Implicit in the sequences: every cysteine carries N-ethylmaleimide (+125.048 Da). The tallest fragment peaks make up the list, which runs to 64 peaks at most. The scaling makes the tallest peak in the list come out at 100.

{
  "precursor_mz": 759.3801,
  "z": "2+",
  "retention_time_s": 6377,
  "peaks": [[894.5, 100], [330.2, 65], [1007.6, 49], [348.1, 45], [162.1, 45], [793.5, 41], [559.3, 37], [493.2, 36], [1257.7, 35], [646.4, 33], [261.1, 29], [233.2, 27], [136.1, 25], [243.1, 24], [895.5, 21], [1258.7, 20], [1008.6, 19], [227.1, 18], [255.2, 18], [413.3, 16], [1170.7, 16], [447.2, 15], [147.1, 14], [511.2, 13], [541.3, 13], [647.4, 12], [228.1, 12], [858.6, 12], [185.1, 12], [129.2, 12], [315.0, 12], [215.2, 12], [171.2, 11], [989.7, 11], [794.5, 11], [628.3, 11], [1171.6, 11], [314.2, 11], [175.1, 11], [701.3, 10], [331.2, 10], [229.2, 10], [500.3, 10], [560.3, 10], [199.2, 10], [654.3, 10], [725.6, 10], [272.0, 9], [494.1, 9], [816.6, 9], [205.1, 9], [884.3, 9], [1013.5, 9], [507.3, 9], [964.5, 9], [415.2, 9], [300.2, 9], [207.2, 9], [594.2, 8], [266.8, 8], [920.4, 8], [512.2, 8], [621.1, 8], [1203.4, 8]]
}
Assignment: [Acetyl]-FASYLTFSPSEVK
Chance of being right: 80%
Neutral mass: 1516.746 Da
Annotation: 129.2 is y1-H2O | 136.1 is imm. Y | 147.1 is y1 | 162.1 is a1 | 233.2 is a2 | 243.1 is b2-H2O | 261.1 is b2 | 330.2 is b3-H2O | 348.1 is b3 | 493.2 is b4-H2O | 494.1 is b4-H2O isotope | 511.2 is b4 | 541.3 is y5-H2O | 559.3 is y5 | 560.3 is y5 isotope | 628.3 is y6-H2O | 646.4 is y6 | 647.4 is y6 isotope | 793.5 is y7 | 794.5 is y7 isotope | 894.5 is y8 | 895.5 is y8 isotope | 1007.6 is y9 | 1008.6 is y9 isotope | 1170.7 is y10 | 1171.6 is y10 isotope | 1257.7 is y11 | 1258.7 is y11 isotope

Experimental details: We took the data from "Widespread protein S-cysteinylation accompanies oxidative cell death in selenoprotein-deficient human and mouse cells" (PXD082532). The study covers Homo sapiens and Mus musculus. Proteins were digested with trypsin. Recorded with HCD fragmentation (instrument: Orbitrap Fusion Lumos). Expect fragment mass errors of up to 0.5 m/z.